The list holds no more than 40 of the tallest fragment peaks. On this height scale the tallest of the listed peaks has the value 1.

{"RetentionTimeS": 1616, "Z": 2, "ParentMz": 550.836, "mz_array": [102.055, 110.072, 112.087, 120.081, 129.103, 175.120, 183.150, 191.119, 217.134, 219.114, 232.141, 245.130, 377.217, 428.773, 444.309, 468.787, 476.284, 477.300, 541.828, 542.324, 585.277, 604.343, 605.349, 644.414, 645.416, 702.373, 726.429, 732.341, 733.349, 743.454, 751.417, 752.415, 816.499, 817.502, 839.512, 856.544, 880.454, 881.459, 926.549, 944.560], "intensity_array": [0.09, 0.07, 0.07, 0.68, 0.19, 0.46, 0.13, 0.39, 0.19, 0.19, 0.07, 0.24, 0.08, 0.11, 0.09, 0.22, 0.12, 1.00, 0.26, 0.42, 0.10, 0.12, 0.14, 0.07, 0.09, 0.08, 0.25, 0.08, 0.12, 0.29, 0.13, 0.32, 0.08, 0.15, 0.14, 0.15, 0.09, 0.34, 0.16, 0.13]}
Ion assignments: [(175.120, "y1"), (444.309, "y3"), (743.454, "y6"), (856.544, "y7"), (428.773, "y7^2"), (477.300, "y8^2"), (245.130, "b2"), (926.549, "b8"), (726.429, "y6-NH3"), (839.512, "y7-NH3"), (468.787, "y8-NH3^2"), (217.134, "a2"), (541.828, "parent-H2O^2"), (542.324, "parent-NH3^2"), (102.055, "imm(E)"), (112.087, "imm(R-NH3)"), (120.081, "imm(F)")]
Candidates, best first: {"FPIGLELRR": "very strong"}
Modified residues: none
Molecular formula: C51H85N15O12
Bond coverage: 5 of 8
Measured neutral mass: 1099.657 Da
Order taken from the database: G4-E6, L7-R8
Probable co-eluting peptide: RQDGQFVTAGSILVR, 3+, precursor 549.64. Ions: b5 585.277, y6 644.414, b6 732.341, y8 816.499

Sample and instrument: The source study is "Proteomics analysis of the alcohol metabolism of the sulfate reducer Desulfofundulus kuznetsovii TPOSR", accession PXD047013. Organism of origin: Desulfofundulus sp. TPOSR. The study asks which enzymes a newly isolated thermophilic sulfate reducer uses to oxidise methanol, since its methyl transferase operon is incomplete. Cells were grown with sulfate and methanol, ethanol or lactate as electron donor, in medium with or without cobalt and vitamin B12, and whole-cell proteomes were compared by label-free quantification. Conditions of this sample: strain: TPOSR (DSM 110707); genome: GCF_011393055.1; material: cells; treatment: lactate (20 mM) as electron donor; time: mid-exponential phase. The peptides come from proteins digested with trypsin. MS/MS on Orbitrap Exploris 480, fragmentation by HCD.